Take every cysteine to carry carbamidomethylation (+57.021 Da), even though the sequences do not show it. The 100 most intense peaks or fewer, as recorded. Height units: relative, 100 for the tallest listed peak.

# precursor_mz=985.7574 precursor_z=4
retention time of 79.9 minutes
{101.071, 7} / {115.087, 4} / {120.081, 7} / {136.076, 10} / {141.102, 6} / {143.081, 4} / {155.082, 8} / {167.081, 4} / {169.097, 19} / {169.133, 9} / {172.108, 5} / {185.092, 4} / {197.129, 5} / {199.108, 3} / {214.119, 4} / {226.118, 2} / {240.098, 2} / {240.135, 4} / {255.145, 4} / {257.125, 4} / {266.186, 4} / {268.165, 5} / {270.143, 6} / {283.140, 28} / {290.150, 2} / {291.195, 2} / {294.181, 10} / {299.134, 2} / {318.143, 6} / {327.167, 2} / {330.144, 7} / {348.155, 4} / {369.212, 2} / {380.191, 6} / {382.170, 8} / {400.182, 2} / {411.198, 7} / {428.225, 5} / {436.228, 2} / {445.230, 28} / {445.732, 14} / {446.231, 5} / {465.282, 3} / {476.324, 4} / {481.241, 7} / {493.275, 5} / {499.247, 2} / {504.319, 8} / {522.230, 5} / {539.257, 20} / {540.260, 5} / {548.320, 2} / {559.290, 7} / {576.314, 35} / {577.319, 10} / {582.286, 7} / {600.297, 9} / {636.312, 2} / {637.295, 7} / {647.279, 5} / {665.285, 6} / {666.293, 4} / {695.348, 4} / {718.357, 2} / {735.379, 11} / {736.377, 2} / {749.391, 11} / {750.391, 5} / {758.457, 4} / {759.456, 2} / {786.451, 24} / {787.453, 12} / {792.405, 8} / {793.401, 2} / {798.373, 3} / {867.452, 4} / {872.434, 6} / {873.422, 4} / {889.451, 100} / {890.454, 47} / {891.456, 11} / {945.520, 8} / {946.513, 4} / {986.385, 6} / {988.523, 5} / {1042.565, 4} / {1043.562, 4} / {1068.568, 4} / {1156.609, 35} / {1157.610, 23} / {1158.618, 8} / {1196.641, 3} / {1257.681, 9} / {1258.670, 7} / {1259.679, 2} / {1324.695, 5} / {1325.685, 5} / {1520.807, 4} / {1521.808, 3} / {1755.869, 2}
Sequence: PGQPPVPLPGQQQPVPSYPGYPGSGTVTPAVPPTQFGSR (prob. 90%)
Monoisotopic mass: 3938.9955 Da
Mass error: +1.3 ppm
Share of listed intensity explained: 78%
Source protein: Annexin A11 (ANXA11, P50995)
Position in protein: 153-191
Fragment ions:
imm(Q)	101.071
imm(F)	120.081
imm(Y)	136.076
int PA-CO	141.102
b2	155.082
int PS-H2O	167.081
int PA	169.097
int PV-CO	169.133
int PS	185.092
int PV	197.129
int TP	199.108
int QP	226.118
a3	255.145
int QQ	257.125
int LPG	268.165
int TPA	270.143
b3	283.140
int PPV	294.181
int PGSG	299.134
int YPG	318.143
int PTQ	327.167
int PSY-H2O	330.144
int PSY	348.155
int VTPA	369.212
b4	380.191
int PGSGT	400.182
int PGQQ	411.198
y8-H2O++	436.228
y8++	445.230
y8++ isotope	445.732
y8++ 2nd isotope	446.231
int PLPGQ	493.275
int PGSGTV	499.247
int PPVPL	504.319
int PGQQQ	539.257
int PGQQQ isotope	540.260
a6	548.320
b6-NH3	559.290
b6	576.314
b6 isotope	577.319
int PGQQQP	636.312
y6	695.348
y15-NH3++	749.391
a8	758.457
a8 isotope	759.456
b8	786.451
b8 isotope	787.453
y7	792.405
y7 isotope	793.401
y8-NH3	872.434
y8	889.451
y8 isotope	890.454
y8 2nd isotope	891.456
y9	988.523
b11	1068.568
y11	1156.609
y11 isotope	1157.610
y11 2nd isotope	1158.618
b12	1196.641
b13	1324.695
b15	1520.807
b15 isotope	1521.808

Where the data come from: Sampled organism(s): Homo sapiens. HEPES/NP-40 lysis, reduction, alkylation, in-solution trypsin digestion, C18 desalting, SCX fractionation, Fe-IMAC phosphopeptide enrichment; EASY-nLC C18 nano-LC on a Q Exactive, positive-mode DDA top-10 HCD, 110 min gradient. Conditions of this sample: material: primary macrophages; treatment: uninfected; time: 6 h; extract: phosphopeptide enrichment (iron affinity); method: Q Exactive positive DDA top10 HCD, 110 min gradient. MS2 fragmentation method: HCD.